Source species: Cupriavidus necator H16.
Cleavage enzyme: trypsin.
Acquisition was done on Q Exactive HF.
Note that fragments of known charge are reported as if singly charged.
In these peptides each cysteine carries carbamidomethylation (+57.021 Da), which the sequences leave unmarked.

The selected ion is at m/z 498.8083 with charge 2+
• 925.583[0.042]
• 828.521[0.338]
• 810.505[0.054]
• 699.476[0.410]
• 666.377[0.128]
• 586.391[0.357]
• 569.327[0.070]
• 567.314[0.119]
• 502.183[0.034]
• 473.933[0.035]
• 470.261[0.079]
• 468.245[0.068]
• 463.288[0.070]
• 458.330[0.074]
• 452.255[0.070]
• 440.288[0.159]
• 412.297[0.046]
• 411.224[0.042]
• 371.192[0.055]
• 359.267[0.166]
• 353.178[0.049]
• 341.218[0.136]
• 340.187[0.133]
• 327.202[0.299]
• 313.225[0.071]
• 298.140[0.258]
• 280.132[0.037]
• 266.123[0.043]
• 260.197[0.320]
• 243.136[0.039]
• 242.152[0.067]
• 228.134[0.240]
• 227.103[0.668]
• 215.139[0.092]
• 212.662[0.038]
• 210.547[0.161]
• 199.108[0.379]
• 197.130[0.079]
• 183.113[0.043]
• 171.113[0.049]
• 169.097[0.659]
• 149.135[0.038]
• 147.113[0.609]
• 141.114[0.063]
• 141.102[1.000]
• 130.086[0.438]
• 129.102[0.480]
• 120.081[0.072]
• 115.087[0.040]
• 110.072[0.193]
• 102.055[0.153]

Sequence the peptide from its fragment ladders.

The precursor ion (m/z 498.8083, charge 2+) has a neutral mass of 995.602 Da.

Start at 19.018 (water plus a proton) and follow the y series from the C-terminus:
y1 147.113: +128.095 = K
y2 260.197: +113.084 = L/I
y3 359.267: +99.070 = V
y4 458.330: +99.063 = V
y(n) 586.391: +128.061 = a mass that would fit Q, or A + G
y(n) 699.476: +113.085 = L/I
y(n) 828.521: +129.045 = E
From the last y ion up to MH+: 168.09 = a mass that would fit A + P

b series, N-terminal residue first, counted from a proton (1.007):
b2 169.097: +168.090 = a mass that would fit A + P
b3 298.140: +129.043 = E
b4 411.224: +113.084 = L/I
b5 468.245: +57.021 = G

Joining the ladders at b 468.245 and y 458.330: 71.04 = A

Sequence with mass gaps: [168.090]ELGAVVLK. Each L may be isoleucine.

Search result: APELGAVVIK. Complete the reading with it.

Gap 168.090 -> AP (168.090)
Peptide mass: 995.602 Da (calculated).

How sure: 99%
Peaks accounted for: 102.055 = imm(E) | 129.102 = y1-H2O | 130.086 = y1-NH3 | 141.102 = a2 | 147.113 = y1 | 169.097 = b2 | 171.113 = internal LG | 199.108 = internal PE-CO | 215.139 = internal EL-CO | 227.103 = internal PE | 228.134 = internal GAV | 242.152 = internal LGA | 243.136 = internal EL | 260.197 = y2 | 280.132 = b3-H2O | 298.140 = b3 | 327.202 = internal GAVV | 340.187 = internal PEL | 341.218 = internal LGAV | 359.267 = y3 | 371.192 = internal ELGA | 411.224 = b4 | 458.330 = y4 | 463.288 = y9++ | 468.245 = b5 | 567.314 = internal PELGAV | 586.391 = y6 | 699.476 = y7 | 810.505 = y8-H2O | 828.521 = y8